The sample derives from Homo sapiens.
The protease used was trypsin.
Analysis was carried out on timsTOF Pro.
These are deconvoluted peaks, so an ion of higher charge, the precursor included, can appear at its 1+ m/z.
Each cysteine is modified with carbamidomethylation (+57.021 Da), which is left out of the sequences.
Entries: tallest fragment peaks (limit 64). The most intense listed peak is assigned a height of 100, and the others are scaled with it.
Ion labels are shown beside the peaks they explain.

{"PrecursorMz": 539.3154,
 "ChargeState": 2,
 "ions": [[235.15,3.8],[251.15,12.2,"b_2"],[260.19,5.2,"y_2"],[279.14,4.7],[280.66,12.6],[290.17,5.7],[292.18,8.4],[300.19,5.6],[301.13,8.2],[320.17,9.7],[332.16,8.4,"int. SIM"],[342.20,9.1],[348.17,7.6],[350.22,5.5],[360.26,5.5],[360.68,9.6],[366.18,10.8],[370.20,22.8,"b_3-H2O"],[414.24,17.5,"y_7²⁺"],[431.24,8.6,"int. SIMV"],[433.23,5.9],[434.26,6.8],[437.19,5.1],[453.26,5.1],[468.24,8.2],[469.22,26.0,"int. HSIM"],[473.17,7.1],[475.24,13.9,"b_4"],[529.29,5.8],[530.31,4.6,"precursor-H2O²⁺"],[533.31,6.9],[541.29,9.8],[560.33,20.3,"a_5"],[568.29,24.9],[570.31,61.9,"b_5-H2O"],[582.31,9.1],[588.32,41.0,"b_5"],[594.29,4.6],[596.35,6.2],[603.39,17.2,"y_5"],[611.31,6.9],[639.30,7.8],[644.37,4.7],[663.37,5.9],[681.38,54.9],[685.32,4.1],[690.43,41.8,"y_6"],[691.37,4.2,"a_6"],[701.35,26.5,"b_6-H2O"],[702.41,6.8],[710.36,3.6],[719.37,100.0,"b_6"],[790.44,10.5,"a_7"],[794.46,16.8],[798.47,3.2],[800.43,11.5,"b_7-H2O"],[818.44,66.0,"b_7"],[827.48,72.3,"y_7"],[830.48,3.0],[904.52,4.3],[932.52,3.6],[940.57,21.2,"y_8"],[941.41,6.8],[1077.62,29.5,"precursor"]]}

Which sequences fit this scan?
HLHSIMVLK - 99%

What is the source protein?
Importin-5 (IPO5, O00410), residues 488 to 496.

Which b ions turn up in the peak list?
b2, b4, b5, b6 and b7.

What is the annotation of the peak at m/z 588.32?
Ion b_5 is the peak at m/z 588.32: the first 5 residues (HLHSI), charge 1+.

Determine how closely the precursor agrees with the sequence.
Against the calculated m/z of 539.3155, the error is -0.2 ppm.